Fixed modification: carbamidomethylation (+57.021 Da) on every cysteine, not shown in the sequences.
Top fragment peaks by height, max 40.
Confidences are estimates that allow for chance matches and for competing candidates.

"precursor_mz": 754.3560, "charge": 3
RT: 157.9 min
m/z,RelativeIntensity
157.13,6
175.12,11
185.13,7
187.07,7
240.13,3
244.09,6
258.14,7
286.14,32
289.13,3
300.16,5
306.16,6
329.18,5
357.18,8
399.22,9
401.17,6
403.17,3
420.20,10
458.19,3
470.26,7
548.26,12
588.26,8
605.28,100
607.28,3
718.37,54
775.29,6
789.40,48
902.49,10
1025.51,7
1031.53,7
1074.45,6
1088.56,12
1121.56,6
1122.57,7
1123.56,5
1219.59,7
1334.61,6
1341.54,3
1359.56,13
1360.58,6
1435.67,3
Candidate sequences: {"GDILADGPSTDMGELALGQNMR": "99%"}
Modified residues: none; Molecular formula: C92H153N27O35S2; Monoisotopic mass: 2260.0464 Da; Cleavages seen: 16 of 21; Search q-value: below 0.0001; Protein match: DNA-directed RNA polymerase subunit beta (rpoB, Q51561); Organism: Pseudomonas aeruginosa; Precursor neutral mass: 2260.046 Da; Residues whose order the peaks leave open: G1-I3, D6-S9
Peak identities: 157.13 internal-LA-CO | 175.12 y1+ | 185.13 internal-LA | 187.07 internal-AD | 244.09 internal-ADG | 258.14 a3+ | 286.14 b3+ | 289.13 y2-NH3+ | 300.16 internal-LAD | 306.16 y2+ | 357.18 internal-LADG | 399.22 b4+ | 401.17 internal-PSTD | 403.17 y3-NH3+ | 420.20 y3+ | 470.26 b5+ | 548.26 y4+ | 588.26 y5-NH3+ | 605.28 y5+ | 718.37 y6+ | 789.40 y7+ | 902.49 y8+ | 1031.53 y9+ | 1088.56 y10+ | 1219.59 y11+ | 1334.61 y12+ | 1341.54 b14-H2O+ | 1359.56 b14+ | 1435.67 y13+

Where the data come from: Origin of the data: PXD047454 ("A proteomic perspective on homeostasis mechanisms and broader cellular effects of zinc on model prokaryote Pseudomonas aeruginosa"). The sample was obtained from Pseudomonas aeruginosa PAO1. For digestion, trypsin was used. For these measurements the instrument was Q Exactive.